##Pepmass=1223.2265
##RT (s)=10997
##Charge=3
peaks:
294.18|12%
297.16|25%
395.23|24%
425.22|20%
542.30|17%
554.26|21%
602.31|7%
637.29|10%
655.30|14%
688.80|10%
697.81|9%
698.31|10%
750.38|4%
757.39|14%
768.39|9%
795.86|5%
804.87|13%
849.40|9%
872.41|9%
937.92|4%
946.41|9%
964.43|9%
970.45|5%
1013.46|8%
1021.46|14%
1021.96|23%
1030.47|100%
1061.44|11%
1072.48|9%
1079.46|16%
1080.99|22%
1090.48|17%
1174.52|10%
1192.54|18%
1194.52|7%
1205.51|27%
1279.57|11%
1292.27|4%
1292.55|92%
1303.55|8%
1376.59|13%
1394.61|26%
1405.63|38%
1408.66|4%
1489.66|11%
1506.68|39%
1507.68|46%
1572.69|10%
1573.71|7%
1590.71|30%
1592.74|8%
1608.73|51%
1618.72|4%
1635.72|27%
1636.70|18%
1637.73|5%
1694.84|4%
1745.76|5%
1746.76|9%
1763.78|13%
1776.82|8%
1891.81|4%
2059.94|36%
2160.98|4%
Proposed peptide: EALKDEYDDLSDLTPAQQETLSDW[Dioxidation]DSQFTFK, strong, 90%
Modified residues: dioxidation on W24 | Elemental formula: C160H235N37O62 | Calculated monoisotopic mass: 3666.6373 Da | Error: +5.5 ppm | Protein match: Membrane-associated progesterone receptor component 1 (Pgrmc1, O55022) | Residues: 133-163 | Taxon: Mus musculus | Neutral mass: 3666.658 Da
Identified fragments: 1030.47 -> y17++, 1292.55 -> y10, 1608.73 -> b14, 1507.68 -> b13, 1506.68 -> y12, 1405.63 -> y11, 2059.94 -> y17, 1590.71 -> b14-H2O, 1205.51 -> y9, 1635.72 -> y13, 1394.61 -> b12, 297.16 -> internal PAQ, 395.23 -> y3, 1021.96 -> y17-NH3++, 1080.99 -> y18++, 554.26 -> internal PAQQE, 425.22 -> internal PAQQ, 1192.54 -> b10, 542.30 -> y4, 1090.48 -> y8, 1079.46 -> b9, 757.39 -> y6, 1021.46 -> y17-H2O++, 1376.59 -> b12-H2O, 1763.78 -> y14, 804.87 -> b14++, 294.18 -> y2, 1061.44 -> b9-H2O, 1279.57 -> b11, 1489.66 -> b13-H2O, 1174.52 -> b10-H2O, 688.80 -> b12-H2O++, 698.31 -> b12++ isotope, 1072.48 -> y8-H2O, 849.40 -> b7, 964.43 -> b8, 697.81 -> b12++, 1746.76 -> y14-NH3, 946.41 -> y15++, 872.41 -> y7, 1776.82 -> b16, 795.86 -> b14-H2O++, 1745.76 -> y14-H2O, 2160.98 -> y18, 937.92 -> y15-NH3++

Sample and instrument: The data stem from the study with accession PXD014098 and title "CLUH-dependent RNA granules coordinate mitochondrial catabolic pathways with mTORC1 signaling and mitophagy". The sample is from Mus musculus. Digestion was done with trypsin. The mass spectrometer used was Q Exactive, with HCD as the fragmentation method.